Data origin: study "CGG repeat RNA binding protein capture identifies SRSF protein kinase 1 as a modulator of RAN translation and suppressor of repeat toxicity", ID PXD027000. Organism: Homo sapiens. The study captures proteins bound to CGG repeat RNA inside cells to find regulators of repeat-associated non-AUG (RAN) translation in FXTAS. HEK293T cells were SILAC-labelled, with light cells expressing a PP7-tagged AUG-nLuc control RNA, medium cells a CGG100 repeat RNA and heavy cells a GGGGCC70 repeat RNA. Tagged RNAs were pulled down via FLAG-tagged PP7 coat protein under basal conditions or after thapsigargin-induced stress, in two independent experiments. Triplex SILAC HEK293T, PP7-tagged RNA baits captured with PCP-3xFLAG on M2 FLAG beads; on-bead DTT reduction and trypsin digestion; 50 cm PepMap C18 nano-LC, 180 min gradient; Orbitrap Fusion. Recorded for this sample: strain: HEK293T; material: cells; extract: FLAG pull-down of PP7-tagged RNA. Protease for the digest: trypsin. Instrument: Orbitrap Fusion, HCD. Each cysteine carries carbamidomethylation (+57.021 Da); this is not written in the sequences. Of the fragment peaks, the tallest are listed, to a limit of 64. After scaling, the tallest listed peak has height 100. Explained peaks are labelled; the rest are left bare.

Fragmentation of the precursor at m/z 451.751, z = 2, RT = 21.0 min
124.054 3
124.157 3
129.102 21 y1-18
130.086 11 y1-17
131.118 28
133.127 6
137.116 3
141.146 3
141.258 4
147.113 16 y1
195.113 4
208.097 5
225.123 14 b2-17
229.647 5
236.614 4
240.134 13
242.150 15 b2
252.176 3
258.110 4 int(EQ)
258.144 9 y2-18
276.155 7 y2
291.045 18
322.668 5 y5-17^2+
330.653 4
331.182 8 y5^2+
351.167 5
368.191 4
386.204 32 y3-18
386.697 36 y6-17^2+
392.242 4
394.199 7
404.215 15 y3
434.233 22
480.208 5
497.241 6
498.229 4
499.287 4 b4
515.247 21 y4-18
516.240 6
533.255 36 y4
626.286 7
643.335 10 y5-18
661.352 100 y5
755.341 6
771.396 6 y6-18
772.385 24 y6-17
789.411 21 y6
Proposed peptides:
#1 LQKEQEK (99%)
Modifications: none | Share of listed intensity explained: 69% | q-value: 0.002